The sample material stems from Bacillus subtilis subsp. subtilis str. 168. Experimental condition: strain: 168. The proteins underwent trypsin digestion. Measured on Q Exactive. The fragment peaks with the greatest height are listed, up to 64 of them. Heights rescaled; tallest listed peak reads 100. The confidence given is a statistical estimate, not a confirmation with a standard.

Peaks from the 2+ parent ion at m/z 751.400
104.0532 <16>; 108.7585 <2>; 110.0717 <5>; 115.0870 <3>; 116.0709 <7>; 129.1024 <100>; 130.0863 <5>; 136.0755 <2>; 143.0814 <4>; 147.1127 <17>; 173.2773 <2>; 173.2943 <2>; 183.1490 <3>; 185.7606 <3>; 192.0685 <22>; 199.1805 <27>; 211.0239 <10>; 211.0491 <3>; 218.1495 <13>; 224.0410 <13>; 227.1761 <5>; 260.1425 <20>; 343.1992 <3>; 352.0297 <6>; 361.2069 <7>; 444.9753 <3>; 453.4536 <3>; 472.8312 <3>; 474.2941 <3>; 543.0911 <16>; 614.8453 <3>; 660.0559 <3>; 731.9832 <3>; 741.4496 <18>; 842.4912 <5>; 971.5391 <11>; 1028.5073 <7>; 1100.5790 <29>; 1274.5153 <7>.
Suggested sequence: AAMKEETPLGLE[Methyl]AK, probability 0.90
Matched intensity: 59%; Bonds covered: 10 of 13; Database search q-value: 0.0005; From protein: Adenylate kinase (adk, P16304); Precursor neutral mass: 1500.785 Da; Residues the ladder does not order: P8-G10
Fragment matches: 147.1127 (y1 +K), 218.1495 (y2 +A), 361.2069 (y3 +E[Methyl]), 474.2941 (y4 +L), 741.4496 (y7 +PLG), 842.4912 (y8 +T), 971.5391 (y9 +E), 1100.5790 (y10 +E), 614.8453 (y11 2+ +K), 143.0814 (b2 +AA), 1028.5073 (b10), 129.1024 (y1-H2O), 130.0863 (y1-NH3), 343.1992 (y3-H2O), 115.0870 (a2), 104.0532 (imm. M)